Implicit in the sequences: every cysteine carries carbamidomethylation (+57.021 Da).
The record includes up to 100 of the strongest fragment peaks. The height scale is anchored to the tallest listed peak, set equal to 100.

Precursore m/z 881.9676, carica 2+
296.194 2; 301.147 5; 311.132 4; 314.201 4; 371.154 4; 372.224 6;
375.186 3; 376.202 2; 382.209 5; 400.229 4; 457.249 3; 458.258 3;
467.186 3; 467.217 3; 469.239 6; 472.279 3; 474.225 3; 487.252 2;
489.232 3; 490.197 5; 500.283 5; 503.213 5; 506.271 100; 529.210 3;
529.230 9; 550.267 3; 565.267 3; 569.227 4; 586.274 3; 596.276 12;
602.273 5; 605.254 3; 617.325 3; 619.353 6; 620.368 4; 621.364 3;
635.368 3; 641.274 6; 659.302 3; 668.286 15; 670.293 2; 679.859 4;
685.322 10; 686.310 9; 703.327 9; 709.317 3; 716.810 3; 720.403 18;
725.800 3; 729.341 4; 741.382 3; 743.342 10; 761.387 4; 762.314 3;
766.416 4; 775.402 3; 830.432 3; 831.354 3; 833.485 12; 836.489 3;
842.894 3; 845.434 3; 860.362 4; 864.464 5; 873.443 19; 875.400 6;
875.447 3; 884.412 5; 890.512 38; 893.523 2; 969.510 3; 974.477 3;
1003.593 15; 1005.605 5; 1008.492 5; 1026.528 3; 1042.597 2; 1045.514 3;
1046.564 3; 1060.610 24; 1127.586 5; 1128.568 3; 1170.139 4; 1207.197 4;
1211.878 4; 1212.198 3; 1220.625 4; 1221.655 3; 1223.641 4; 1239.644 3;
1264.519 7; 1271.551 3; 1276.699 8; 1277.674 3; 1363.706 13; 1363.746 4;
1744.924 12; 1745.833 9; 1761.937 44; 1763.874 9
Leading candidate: VNSVSDTGLGLTIPAYR
Estimated confidence: 99%
Share of listed intensity explained: 47%
Bonds covered: 12 of 16
Taxon: Flavobacterium johnsoniae
Measured neutral mass: 1761.921 Da
Residues the ladder does not order: V1-N2, P14-R17
Peak annotations: b3 at 301.15 | b4-H2O at 382.21 | b5-H2O at 469.24 | b5 at 487.25 | y4 at 506.27 | b6 at 602.27 | y5 at 619.35 | b7-H2O at 685.32 | b7-NH3 at 686.31 | b7 at 703.33 | y6 at 720.40 | y15-H2O++ at 766.42 | y15++ at 775.40 | y7 at 833.49 | a9 at 845.43 | b9 at 873.44 | y8 at 890.51 | y9 at 1003.59 | b11-NH3 at 1026.53 | y10-H2O at 1042.60 | y10 at 1060.61 | b13-H2O at 1239.64 | y12 at 1276.70 | y13 at 1363.71

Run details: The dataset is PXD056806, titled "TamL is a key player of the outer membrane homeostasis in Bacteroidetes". The sample under study is from Flavobacterium johnsoniae. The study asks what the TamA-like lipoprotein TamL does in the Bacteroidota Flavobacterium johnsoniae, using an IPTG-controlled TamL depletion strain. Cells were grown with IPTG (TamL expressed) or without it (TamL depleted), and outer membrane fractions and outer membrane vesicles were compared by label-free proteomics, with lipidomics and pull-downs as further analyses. The sample: medium: CYE medium. The protease used was trypsin. These spectra were measured on timsTOF Pro.